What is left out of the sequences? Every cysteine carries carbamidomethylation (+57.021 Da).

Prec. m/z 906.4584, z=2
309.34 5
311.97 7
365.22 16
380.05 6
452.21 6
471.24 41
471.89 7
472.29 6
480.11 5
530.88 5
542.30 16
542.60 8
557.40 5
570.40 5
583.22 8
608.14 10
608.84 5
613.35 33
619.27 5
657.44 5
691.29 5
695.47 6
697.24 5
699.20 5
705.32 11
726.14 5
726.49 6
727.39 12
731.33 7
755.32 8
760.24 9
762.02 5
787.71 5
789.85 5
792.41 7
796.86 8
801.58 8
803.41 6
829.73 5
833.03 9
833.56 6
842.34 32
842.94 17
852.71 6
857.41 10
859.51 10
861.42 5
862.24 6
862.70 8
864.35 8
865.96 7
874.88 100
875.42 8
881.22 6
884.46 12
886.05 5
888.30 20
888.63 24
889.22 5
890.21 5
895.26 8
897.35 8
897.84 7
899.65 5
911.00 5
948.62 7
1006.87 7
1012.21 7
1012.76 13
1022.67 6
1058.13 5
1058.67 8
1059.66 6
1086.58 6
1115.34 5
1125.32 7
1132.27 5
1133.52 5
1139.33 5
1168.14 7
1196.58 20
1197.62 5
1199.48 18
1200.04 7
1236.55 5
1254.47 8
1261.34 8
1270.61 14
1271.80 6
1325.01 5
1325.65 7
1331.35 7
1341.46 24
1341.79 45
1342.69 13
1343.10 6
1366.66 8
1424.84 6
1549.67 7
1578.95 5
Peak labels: 471.24 = y4; 542.30 = y5 +A; 613.35 = y6 +A; 726.49 = y7 +L; 842.34 = y15 2+; 1086.58 = b10; 1199.48 = b11 +L; 1270.61 = b12 +A; 1341.79 = b13 +A; 699.20 = b7-H2O; 1549.67 = b15-NH3; 1271.80 = b12 iso1; 1342.69 = b13 iso1
Potential peptides:
1) GAM(+15.99)GQQQQQLLAAPQAR: strong, 90%
Modified residues: oxidation on M3
Matched intensity: 25%
Bond coverage: 5 of 16
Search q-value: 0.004
Protein match: Association with the SNF1 complex (ASC) domain-containing protein (AB1Y20_016648, A0AB34IDC8)
Protein's organism: Prymnesium parvum

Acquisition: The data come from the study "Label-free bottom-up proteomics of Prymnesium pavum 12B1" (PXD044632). Sampled organism(s): Prymnesium parvum. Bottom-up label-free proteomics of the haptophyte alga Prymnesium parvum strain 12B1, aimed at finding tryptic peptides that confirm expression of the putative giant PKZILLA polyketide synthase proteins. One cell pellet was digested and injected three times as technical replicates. The proteins underwent trypsin digestion. These are CID spectra acquired on Orbitrap Fusion. Fragment tolerance: 0.5 m/z.